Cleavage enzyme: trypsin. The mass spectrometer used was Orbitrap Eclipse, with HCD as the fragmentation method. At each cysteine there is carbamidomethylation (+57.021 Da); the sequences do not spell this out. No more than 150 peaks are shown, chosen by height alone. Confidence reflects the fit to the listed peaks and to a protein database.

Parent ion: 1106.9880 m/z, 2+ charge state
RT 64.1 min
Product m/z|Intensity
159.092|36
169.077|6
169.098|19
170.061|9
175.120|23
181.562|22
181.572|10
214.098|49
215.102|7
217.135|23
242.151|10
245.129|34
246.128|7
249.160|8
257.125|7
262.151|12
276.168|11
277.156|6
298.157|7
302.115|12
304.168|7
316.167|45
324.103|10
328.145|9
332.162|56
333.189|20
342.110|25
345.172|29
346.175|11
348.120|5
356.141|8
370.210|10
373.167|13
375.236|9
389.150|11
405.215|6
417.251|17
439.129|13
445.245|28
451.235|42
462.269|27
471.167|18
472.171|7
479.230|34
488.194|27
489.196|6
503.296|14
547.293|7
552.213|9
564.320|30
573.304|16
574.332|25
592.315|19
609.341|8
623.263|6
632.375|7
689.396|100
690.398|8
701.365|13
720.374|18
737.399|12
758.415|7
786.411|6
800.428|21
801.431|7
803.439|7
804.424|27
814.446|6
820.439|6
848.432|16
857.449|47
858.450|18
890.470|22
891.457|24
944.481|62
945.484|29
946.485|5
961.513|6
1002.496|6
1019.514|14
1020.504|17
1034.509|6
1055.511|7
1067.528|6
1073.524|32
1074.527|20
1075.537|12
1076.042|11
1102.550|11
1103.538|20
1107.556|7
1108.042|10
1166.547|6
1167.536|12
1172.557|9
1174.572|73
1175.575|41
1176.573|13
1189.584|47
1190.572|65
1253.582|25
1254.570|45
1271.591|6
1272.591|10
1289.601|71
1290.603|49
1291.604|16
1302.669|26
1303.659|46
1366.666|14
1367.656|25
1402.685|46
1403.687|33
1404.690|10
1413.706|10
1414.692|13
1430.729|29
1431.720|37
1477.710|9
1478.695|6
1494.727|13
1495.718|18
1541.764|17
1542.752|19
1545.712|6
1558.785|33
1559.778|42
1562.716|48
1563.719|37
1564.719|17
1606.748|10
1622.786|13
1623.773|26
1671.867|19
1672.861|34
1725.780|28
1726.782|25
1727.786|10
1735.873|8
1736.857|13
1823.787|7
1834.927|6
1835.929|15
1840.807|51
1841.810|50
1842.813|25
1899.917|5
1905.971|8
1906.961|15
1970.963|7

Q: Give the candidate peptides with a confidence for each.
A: WWDYCLDTESGPEAK(+42.01)ASR
Estimated probability: 99%

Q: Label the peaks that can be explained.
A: 1174.572: y(11), 1289.601: y(12), 944.481: y(9), 1840.807: y(16), 1841.810: y(16) M+1, 1290.603: y(12) M+1, 1562.716: y(14), 857.449: y(8), 1402.685: y(13), 1175.575: y(11) M+1, 1563.719: y(14) M+1, 159.092: imm W, 1403.687: y(13) M+1, 1073.524: y(10), 345.172: a(2), 945.484: y(9) M+1, 1725.780: y(15), 488.194: b(3), 574.332: y(5), 1726.782: y(15) M+1, 1842.813: y(16) M+2, 175.120: y(1), 800.428: y(7), 333.189: y(3), 1074.527: y(10) M+1, 858.450: y(8) M+1, 1564.719: y(14) M+2, 1291.604: y(12) M+2, 503.296: y(4), 373.167: b(2), 439.129: internal DYC, 1176.573: y(11) M+2, 262.151: y(2), 1075.537: y(10) M+2, 346.175: a(2) M+1, 389.150: internal CLD, 1404.690: y(13) M+2, 1727.786: y(15) M+2, 552.213: internal DYCL, 801.431: y(7) M+1, 1055.511: y(10)-H2O, 1823.787: y(16)-NH3, 489.196: b(3) M+1, 1271.591: y(12)-H2O, 946.485: y(9) M+2

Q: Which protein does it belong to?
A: C-4 methylsterol oxidase ERG25 (ERG25, P53045), residues 275 to 292.

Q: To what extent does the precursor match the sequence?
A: The m/z should be 1106.9838 in theory, so the error is +3.8 ppm.

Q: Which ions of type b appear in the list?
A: b2 and b3.